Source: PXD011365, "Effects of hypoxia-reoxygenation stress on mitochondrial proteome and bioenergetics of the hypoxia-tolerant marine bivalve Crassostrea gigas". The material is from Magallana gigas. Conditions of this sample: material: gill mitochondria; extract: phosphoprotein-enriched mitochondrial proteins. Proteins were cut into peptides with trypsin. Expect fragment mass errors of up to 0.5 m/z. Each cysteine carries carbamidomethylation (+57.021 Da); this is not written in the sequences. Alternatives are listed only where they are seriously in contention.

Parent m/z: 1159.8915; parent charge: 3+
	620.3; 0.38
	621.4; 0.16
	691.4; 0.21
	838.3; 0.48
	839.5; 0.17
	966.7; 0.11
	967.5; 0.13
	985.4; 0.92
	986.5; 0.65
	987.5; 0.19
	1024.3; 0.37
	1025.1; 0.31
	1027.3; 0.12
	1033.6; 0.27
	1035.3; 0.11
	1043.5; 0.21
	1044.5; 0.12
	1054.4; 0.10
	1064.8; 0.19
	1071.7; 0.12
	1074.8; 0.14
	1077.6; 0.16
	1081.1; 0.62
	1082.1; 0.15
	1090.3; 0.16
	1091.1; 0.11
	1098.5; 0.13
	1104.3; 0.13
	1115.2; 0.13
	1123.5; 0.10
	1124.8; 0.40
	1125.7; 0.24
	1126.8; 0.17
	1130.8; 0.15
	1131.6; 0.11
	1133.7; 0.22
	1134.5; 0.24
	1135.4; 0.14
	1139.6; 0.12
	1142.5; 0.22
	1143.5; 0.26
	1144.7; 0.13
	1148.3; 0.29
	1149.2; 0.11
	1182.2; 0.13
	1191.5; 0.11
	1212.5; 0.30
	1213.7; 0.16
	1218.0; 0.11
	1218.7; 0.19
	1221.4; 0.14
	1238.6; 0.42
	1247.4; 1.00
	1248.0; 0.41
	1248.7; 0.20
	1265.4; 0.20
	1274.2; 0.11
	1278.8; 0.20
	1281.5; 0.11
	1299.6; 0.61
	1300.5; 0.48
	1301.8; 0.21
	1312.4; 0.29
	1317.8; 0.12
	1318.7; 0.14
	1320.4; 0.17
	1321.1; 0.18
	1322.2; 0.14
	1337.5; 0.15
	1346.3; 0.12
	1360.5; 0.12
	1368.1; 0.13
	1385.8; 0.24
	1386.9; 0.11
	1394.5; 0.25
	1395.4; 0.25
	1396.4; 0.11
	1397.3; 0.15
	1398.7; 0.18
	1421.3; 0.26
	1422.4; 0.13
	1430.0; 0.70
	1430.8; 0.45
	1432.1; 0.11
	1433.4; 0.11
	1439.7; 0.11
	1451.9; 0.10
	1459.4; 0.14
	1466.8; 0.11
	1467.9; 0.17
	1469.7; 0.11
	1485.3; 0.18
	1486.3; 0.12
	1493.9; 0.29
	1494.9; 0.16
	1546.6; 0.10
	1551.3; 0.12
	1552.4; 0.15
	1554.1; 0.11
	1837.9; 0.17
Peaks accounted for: y6 at 620.3 | y7 +A at 691.4 | y8 +F at 838.3 | y9 +F at 985.4 | y10 +I at 1098.5 | y11 +N at 1212.5 | y12 +S at 1299.6 | y20^2+ at 1104.3 | y27^2+ at 1466.8 | b10 at 1043.5 | b19^2+ at 1033.6 | b21^2+ +IS at 1133.7 | b23^2+ +NI at 1247.4 | b24^2+ +F at 1321.1 | b26^2+ +FA at 1430.0 | b28^2+ +GA at 1493.9 | b29^2+ +D at 1551.3 | b20-18^2+ at 1081.1 | b23-18^2+ or b23-17^2+ at 1238.6 | y6 13C at 621.4 | y8 13C at 839.5 | y9 13C at 986.5 | b10 13C at 1044.5 | y12 13C at 1300.5
Best candidate: DEGDEAALEILDDTHLVQTISNIFFAGADTTR
Estimated confidence: high, 99%
Chemical formula: C150H233N39O56 | Calculated monoisotopic mass: 3476.6583 Da | Precursor error: -1.6 ppm | Explained intensity: 41% | Bonds covered: 13 of 31 | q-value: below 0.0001 | Observed mass: 3476.653 Da